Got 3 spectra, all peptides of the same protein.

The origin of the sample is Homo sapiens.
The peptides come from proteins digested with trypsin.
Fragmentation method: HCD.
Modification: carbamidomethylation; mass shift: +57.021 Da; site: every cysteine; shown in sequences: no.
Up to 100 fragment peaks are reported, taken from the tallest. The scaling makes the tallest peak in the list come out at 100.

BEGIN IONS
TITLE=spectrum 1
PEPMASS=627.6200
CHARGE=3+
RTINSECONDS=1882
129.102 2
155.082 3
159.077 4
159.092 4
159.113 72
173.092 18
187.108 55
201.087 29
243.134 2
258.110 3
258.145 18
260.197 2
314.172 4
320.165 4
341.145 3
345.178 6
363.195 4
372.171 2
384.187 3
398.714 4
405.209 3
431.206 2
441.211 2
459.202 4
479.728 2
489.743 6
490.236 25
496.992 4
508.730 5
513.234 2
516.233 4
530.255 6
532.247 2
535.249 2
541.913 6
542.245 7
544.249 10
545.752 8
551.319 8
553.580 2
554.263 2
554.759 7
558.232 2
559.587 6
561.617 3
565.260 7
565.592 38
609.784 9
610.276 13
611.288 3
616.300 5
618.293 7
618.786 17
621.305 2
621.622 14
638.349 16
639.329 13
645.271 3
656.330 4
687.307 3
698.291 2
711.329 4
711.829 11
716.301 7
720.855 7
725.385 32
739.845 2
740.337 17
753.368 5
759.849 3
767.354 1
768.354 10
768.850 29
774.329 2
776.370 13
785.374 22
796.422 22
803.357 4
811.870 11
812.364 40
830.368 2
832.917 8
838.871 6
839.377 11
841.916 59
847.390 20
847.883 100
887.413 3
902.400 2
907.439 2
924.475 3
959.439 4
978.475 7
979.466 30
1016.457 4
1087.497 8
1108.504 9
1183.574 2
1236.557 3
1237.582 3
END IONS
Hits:
#1 SVASGGWQEPENPHTQ(deam)R [90%]
Interpreted peaks:
y3 405.21
y5 639.33
y5²⁺ 320.17
y6 753.37
y8 979.47
y8²⁺ 490.24
y9 1108.50
y9²⁺ 554.76
y10 1236.56
y10²⁺ 618.79
y11²⁺ 711.83
y12²⁺ 740.34
y13²⁺ 768.85
y14²⁺ 812.36
y14³⁺ 541.91
y15²⁺ 847.88
y15³⁺ 565.59
b2 187.11
b3 258.15
b4 345.18
b9 902.40
y5-H2O 621.31
y9-H2O²⁺ 545.75
y10-H2O²⁺ 609.78
y10-NH3²⁺ 610.28
y13-H2O²⁺ 759.85
y14-H2O²⁺ 803.36
y15-H2O²⁺ 838.87
y15-NH3²⁺ 839.38
b5-H2O 384.19
b6-H2O 441.21
a2 159.11
precursor-H2O³⁺ 621.62
internal-AS 159.08
internal-QE 258.11
internal-PEN 341.15
internal-GWQ 372.17
immonium W 159.09
y14³⁺ 13C 542.25
Further peaks fit a co-eluting peptide: AEIEEKGSDGAASSYQLK (3+), giving b2 201.09, y2 260.20, b3 314.17, y4 551.32, y5 638.35, y6 725.39, y7 796.42, b9 959.44, b10 1016.46, b11 1087.50

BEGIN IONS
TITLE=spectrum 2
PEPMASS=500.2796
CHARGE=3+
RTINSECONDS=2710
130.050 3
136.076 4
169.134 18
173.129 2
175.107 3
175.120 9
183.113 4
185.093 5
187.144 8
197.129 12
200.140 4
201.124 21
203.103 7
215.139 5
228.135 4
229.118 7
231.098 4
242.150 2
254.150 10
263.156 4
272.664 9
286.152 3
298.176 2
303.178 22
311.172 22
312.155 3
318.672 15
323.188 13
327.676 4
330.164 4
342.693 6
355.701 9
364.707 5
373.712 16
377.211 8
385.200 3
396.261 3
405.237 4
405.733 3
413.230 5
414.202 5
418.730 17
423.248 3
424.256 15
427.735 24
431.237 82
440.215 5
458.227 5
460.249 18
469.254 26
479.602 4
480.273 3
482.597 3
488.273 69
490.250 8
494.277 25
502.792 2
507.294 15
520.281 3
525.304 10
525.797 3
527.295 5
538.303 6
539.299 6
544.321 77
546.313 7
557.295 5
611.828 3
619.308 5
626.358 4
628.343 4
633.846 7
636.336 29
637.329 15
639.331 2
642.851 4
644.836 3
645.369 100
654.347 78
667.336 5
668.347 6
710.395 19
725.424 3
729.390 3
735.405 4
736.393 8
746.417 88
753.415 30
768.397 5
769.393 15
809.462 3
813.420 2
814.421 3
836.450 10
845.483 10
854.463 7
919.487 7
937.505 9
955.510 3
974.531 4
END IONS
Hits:
#1 PVNLTEVTTLQQR [99%]
Interpreted peaks:
y1 175.12
y2 303.18
y3 431.24
y4 544.32
y4²⁺ 272.66
y5 645.37
y5²⁺ 323.19
y6 746.42
y6²⁺ 373.71
y7 845.48
y7²⁺ 423.25
y8 974.53
b2 197.13
b3 311.17
b4 424.26
b5 525.30
b6 654.35
b7 753.42
b8 854.46
b9 955.51
y2-NH3 286.15
y3-H2O 413.23
y4-NH3 527.30
y5-NH3 628.34
y6-NH3 729.39
y6-H2O²⁺ 364.71
y11-H2O²⁺ 642.85
b5-H2O 507.29
b6-H2O 636.34
b7-H2O 735.41
b7-NH3 736.39
b8-H2O 836.45
b9-H2O 937.51
a2 169.13
a4 396.26
a7 725.42
precursor-H2O³⁺ 494.28
internal-VT-CO 173.13
internal-TT-CO 175.11
internal-VT-H2O 183.11
internal-TT-H2O 185.09
internal-LT-CO 187.14
internal-NL-CO 200.14
internal-VT 201.12
internal-TT 203.10
internal-LT 215.14
internal-NL 228.14
internal-EV 229.12
internal-TE 231.10
internal-LQ 242.15
internal-TEV-H2O 312.16
internal-TEV 330.16
internal-NLTE 458.23

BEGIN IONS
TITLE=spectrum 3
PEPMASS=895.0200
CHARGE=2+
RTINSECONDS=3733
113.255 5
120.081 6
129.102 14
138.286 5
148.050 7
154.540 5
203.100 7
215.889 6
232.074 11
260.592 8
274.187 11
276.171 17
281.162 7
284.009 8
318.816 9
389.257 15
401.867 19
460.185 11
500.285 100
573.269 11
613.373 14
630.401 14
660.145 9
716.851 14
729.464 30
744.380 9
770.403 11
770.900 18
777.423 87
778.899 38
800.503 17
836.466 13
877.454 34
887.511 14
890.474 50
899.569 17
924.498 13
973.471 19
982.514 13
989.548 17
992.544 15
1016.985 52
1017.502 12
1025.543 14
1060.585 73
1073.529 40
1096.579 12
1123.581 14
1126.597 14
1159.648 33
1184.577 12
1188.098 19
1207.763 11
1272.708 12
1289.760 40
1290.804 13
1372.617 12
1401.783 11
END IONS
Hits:
#1 FKIQLVAVNYIPEVR [98%]
Interpreted peaks:
y2 274.19
y4 500.29
y5 613.37
y7 890.47
y8 989.55
y9 1060.59
y10 1159.65
y11 1272.71
b2 276.17
b3 389.26
b5 630.40
b6 729.46
b7 800.50
b8 899.57
b11 1289.76
immonium F 120.08

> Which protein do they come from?
Dynactin subunit 4 (DCTN4, Q9UJW0).

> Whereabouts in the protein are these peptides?
SVASGGWQEPENPHTQR (127-143), PVNLTEVTTLQQR (236-248), FKIQLVAVNYIPEVR (296-310).

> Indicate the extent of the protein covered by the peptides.
Residue count: 45 covered of 460 total (10%).